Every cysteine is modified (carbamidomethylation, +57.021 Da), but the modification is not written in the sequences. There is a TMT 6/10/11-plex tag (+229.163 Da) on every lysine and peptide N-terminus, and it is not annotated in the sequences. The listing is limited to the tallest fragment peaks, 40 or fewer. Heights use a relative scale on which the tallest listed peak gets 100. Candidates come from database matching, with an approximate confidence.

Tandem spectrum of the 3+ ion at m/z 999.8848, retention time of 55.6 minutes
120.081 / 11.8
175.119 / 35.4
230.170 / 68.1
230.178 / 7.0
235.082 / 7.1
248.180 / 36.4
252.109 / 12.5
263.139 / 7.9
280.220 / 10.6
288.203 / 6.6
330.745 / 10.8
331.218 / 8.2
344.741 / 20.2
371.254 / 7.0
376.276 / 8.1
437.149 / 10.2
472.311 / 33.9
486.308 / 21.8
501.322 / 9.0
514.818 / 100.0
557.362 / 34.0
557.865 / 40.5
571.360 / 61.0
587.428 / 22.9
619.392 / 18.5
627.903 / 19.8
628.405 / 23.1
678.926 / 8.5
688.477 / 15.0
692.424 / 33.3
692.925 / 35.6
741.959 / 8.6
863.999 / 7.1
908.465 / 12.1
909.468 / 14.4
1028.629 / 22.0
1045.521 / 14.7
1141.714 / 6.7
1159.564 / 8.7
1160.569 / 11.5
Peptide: KTPWGIIEVENLNHCEFALLR
Probability correct: 99%
Could also be: nothing close
Modifications: only the fixed ones
Molecular formula: C131[13C]8H219N33[15N]2O36S
Monoisotopic mass: 2996.6312 Da
Precursor mass error: +0.5 ppm
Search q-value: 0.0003
Neutral mass: 2996.633 Da
Order taken from the database: P3-W4, E10-L12, C15-E16, F17-L19
Fragment assignments: 120.081 immonium F; 175.119 y1; 230.170 cleaved tag; 252.109 internal NH; 288.203 y2; 344.741 b2^2; 437.149 internal CEF; 486.308 b4^2; 514.818 b5^2; 571.360 b6^2; 587.428 b1; 619.392 y5; 627.903 b7^2; 628.405 b7^2 13C; 688.477 b2; 692.424 b8^2; 692.925 b8^2 13C; 741.959 b9^2; 908.465 y7; 1028.629 b5; 1045.521 y8; 1141.714 b6; 1159.564 y9; 1160.569 y9 13C

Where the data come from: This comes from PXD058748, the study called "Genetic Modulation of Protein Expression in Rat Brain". Organism of origin: Rattus norvegicus. Experimental condition: material: whole brain. Digestion protease: trypsin. Mass spectrometer: Orbitrap Fusion. Fragmentation method: HCD.